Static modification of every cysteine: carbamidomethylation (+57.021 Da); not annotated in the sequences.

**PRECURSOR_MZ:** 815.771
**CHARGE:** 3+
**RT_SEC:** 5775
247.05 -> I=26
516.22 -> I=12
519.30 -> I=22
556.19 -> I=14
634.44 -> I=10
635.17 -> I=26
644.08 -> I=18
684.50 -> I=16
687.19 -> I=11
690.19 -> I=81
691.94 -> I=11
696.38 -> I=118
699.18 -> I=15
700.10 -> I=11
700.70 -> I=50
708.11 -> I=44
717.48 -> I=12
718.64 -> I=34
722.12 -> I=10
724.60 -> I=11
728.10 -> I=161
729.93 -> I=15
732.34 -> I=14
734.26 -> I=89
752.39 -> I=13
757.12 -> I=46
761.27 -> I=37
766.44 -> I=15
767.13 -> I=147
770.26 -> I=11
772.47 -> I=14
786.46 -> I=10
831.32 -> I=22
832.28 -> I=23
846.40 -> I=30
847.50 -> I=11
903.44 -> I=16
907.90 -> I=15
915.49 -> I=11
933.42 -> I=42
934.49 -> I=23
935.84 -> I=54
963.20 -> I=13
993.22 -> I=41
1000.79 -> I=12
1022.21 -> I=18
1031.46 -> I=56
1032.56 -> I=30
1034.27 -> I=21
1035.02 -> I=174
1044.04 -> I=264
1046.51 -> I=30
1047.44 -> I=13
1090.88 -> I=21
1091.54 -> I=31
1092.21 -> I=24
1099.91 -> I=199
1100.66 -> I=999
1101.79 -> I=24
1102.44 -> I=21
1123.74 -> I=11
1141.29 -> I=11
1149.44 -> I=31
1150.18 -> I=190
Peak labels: 1044.04: b19(2+); 1099.91: b20(2+); 1035.02: b19-NH3(2+) or b19-H2O(2+); 767.13: b21(3+); 696.38: b19(3+); 690.19: b19-H2O(3+); 1031.46: b9; 757.12: b14(2+); 708.11: y13(2+); 933.42: y8; 993.22: b18(2+); 1046.51: y9; 1032.56: b9 M+1; 846.40: y7; 247.05: y2; 832.28: b7; 934.49: y8 M+1; 1047.44: y9 M+1; 847.50: y7 M+1
Match: SIFKLQDAQPSAIISNRDTLVE
P(correct): 99%
Mods: none; Theoretical neutral mass: 2444.2911 Da; Share of listed intensity explained: 39%; Bond coverage: 9 of 21; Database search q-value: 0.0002; Order not fixed by the main ion series: S1-D7, A8-Q9, P10-I13, N16-D18

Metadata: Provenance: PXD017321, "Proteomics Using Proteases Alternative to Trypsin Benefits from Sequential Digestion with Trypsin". Organism of origin: Schizosaccharomyces pombe OY26. Sample conditions: strain: oy26; material: whole cell lysate; extract: in-gel digest with GluC. Proteolysis: Glu-C. Which instrument and fragmentation? LTQ Orbitrap Elite and CID. MS2 resolution: low (0.5 m/z tolerance).